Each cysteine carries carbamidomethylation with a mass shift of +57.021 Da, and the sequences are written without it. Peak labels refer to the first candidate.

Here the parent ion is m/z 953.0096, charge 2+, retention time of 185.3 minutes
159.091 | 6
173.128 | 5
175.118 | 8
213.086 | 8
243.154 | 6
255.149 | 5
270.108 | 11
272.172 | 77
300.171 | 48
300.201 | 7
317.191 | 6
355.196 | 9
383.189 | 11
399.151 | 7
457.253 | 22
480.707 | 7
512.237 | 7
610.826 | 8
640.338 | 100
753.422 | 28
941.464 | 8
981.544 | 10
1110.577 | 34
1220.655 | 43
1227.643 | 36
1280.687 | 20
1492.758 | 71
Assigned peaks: y1 (175.118), y3 (317.191), y6 (640.338), y7 (753.422), y9 (981.544), y10 (1110.577), y12 (1280.687), y14 (1492.758), b2 (300.171), a2 (272.172), int(PD) (213.086), int(PDG) (270.108), int(LPDG) (383.189), int(PDGIE) (512.237), imm(W) (159.091)
What it could be:
1. WLLPDGIEEVLPPEAAR (0.99)
Theoretical neutral mass: 1904.0044 Da
Precursor mass error: +0.1 ppm
Share of listed intensity explained: 73%
Backbone bonds with an ion: 9 of 16
Protein match: ATP phosphoribosyltransferase regulatory subunit (hisZ, Q9HUM5)
Order not shown by the fragments: W1-L2, P4-D5, G6-I7, E9-V10, P12-E14

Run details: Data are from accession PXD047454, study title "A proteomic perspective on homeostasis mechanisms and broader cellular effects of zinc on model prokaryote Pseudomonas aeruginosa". Species sampled: Pseudomonas aeruginosa PAO1. Experimental condition: material: cells; medium: M9 minimal medium; time: 16 h (mid-log phase). Cleavage enzyme: trypsin. Measurements were performed with Q Exactive as the instrument.